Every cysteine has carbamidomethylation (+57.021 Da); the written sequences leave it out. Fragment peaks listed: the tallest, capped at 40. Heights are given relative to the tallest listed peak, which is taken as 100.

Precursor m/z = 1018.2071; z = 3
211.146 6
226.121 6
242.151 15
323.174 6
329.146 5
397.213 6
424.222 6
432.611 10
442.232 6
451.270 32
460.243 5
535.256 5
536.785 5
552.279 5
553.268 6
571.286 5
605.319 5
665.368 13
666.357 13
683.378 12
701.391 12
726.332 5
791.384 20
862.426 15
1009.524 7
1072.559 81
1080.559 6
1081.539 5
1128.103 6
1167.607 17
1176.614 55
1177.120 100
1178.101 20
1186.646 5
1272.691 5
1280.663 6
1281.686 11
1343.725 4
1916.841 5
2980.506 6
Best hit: STGTLQLPPQKPFGQEASLPLAGEEELSK
Confidence: 90%
Mods: none | Formula: C135H218N34O46 | Share of listed intensity explained: 76% | Backbone bonds with an ion: 9 of 28 | From protein: Zinc finger matrin-type protein 3 (ZMAT3, Q9HA38) | Protein's organism: Homo sapiens | Observed mass: 3051.599 Da
Peak identities:
211.146: LP internal
226.121: PQ internal
242.151: LQ internal
323.174: PPQ internal
329.146: b4-H2O+
442.232: b5-H2O+
451.270: PPQK internal
460.243: b5+
536.785: y10++
571.286: b6-NH3+
605.319: y5+
683.378: b7-H2O+
701.391: b7+
791.384: y7+
862.426: y8+
1072.559: y10+
1128.103: y21++
1167.607: y22-H2O++
1176.614: y22++
1177.120: y22++ iso1
1272.691: y12+
1280.663: b25-NH3++
1343.725: y13+

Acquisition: Sample organism: Homo sapiens. Protease used: trypsin. The peptide ions were fragmented by HCD.